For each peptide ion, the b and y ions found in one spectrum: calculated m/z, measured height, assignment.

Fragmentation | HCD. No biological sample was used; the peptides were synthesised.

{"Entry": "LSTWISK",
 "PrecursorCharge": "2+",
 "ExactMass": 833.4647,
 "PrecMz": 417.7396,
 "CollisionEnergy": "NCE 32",
 "msms": [[147.113, 25, "y1"], [201.123, 34, "b2"], [234.145, 89, "y2"], [267.158, 2, "y4²⁺"], [317.682, 2, "y5²⁺"], [347.229, 65, "y3"], [488.250, 13, "b4"], [533.308, 33, "y4"], [634.356, 48, "y5"], [721.388, 100, "y6"]]}

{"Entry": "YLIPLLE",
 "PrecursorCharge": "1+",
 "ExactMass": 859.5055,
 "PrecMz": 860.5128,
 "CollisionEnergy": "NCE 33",
 "msms": [[148.060, 3, "y1"], [261.145, 48, "y2"], [277.155, 40, "b2"], [390.239, 5, "b3"], [471.281, 100, "y4"], [487.292, 15, "b4"], [584.365, 7, "y5"], [600.376, 8, "b5"], [713.460, 2, "b6"]]}

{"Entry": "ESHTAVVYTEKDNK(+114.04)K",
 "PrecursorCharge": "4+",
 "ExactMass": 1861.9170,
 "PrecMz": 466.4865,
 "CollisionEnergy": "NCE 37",
 "msms": [[147.113, 46, "y1"], [354.141, 30, "b3"], [373.711, 36, "y5²⁺"], [389.251, 43, "y2"], [455.188, 52, "b4"], [488.757, 67, "y7²⁺"], [503.294, 51, "y3"], [526.226, 92, "b5"], [570.288, 50, "y8²⁺"], [618.321, 100, "y4"], [625.294, 85, "b6"], [746.416, 80, "y5"], [875.458, 37, "y6"], [976.506, 32, "y7"]]}

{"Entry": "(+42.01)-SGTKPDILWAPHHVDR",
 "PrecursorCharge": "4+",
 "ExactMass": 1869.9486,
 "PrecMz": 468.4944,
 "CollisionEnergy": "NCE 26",
 "msms": [[175.119, 6, "y1"], [263.640, 2, "y4²⁺"], [277.812, 2, "y7³⁺"], [290.146, 3, "y2"], [332.170, 19, "y5²⁺"], [339.839, 4, "y8³⁺"], [377.533, 8, "y9³⁺"], [380.696, 87, "y6²⁺"], [389.214, 5, "y3"], [416.214, 35, "b4"], [509.254, 100, "y8²⁺"], [526.273, 17, "y4"], [528.620, 7, "y13³⁺"], [562.302, 4, "y14³⁺"], [565.796, 26, "y9²⁺"], [566.286, 15, "b15³⁺"], [581.309, 57, "y15³⁺"], [628.294, 32, "b6"], [663.332, 6, "y5"], [728.378, 27, "y12²⁺"], [741.378, 44, "b7"], [760.385, 26, "y6"], [831.422, 8, "y7"], [854.462, 7, "b8"], [1017.501, 3, "y8"]]}

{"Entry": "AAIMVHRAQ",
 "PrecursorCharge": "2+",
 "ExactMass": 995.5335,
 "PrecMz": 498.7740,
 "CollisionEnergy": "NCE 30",
 "msms": [[143.081, 13, "b2"], [147.076, 100, "y1"], [218.114, 22, "y2"], [256.140, 6, "y4²⁺"], [256.166, 46, "b3"], [305.675, 16, "y5²⁺"], [371.195, 38, "y6²⁺"], [374.215, 21, "y3"], [387.206, 16, "b4"], [390.221, 4, "b7²⁺"], [425.739, 4, "b8²⁺"], [427.737, 44, "y7²⁺"], [463.255, 16, "y8²⁺"], [511.274, 75, "y4"], [610.342, 73, "y5"], [741.382, 83, "y6"], [854.466, 18, "y7"]]}